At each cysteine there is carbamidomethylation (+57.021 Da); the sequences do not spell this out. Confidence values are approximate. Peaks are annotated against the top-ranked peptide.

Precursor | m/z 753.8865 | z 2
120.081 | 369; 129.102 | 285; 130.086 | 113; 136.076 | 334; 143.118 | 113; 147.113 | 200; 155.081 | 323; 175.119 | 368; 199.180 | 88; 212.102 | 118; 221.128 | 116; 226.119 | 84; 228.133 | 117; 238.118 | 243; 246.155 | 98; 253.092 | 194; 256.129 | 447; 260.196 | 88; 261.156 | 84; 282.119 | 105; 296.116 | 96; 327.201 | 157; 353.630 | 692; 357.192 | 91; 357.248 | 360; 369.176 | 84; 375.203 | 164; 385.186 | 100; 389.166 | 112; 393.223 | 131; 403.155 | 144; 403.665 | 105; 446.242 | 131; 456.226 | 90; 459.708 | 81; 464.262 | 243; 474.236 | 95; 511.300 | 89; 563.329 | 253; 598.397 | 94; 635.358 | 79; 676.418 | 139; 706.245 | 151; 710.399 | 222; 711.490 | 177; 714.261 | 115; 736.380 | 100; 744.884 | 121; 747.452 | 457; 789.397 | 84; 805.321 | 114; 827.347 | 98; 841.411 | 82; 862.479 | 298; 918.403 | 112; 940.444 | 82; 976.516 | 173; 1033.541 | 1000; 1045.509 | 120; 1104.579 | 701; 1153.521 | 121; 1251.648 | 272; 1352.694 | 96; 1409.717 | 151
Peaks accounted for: 120.081 Imm-F, 155.081 b2, 175.119 y1, 228.133 a3, 238.118 b3-H2O, 246.155 y2, 256.129 b3, 385.186 b4-H2O, 393.223 y3, 446.242 a5, 456.226 b5-H2O, 464.262 y4, 474.236 b5, 563.329 y5, 676.418 y6, 744.884 parent-H2O++, 747.452 y7, 862.479 y8, 976.516 y9, 1033.541 y10, 1104.579 y11, 1251.648 y12, 1352.694 y13, 1409.717 y14
Proposed sequence: PGTFAGNDAIVAFAR
Estimated probability: 99%
Mods: none | Molecular formula: C68H103N19O20 | Precursor mass error: -2.8 ppm | Explained intensity: 52% | Protein's organism: Homo sapiens | Order not shown by the fragments: none

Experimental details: The sample originates from Homo sapiens. Recorded for this sample: run type: fraction series; strain: HEK293; material: cells; dose: 250 µg peptide; fraction: 05. The enzyme used for digestion was trypsin. Precursors were fragmented using HCD.